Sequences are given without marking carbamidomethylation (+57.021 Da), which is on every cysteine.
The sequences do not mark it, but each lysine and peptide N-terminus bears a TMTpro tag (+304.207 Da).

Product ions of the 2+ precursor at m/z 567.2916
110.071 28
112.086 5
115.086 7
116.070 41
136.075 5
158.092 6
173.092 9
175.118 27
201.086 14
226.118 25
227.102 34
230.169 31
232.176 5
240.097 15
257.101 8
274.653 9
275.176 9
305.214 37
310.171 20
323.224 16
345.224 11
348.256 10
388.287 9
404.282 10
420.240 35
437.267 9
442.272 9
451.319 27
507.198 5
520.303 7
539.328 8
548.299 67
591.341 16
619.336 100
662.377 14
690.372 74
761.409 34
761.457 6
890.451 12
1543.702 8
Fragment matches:
116.07 → y1 +P
420.24 → b1 +D
548.30 → b2 +Q
619.34 → b3 +A
690.37 → b4 +A
761.41 → b5 +A
890.45 → b6 +E
226.12 → y2-H2O
227.10 → y2-NH3
520.30 → a2
591.34 → a3
662.38 → a4
173.09 → AE-CO internal
201.09 → AE internal
305.21 → whole tag
Interpretation: DQAAAEQP
Est. probability: 99%
Close rivals: n/a
Modified residues: only the fixed ones | Matched intensity: 63% | Bonds covered: 7 of 7 | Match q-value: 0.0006 | Protein match: Conserved oligomeric Golgi complex subunit 2 (Cog2, Q921L5) | Neutral mass: 1132.569 Da

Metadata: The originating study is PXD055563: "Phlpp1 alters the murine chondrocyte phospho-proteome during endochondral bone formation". Taxonomy: Mus musculus. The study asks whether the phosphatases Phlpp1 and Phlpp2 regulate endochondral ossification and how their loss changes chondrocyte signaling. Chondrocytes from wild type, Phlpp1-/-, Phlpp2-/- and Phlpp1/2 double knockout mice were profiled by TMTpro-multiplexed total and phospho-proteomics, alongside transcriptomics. The sample: material: chondrocytes; extract: total protein (unenriched); fraction: 03. Digestion protease: trypsin. Instrument | Orbitrap Fusion Lumos.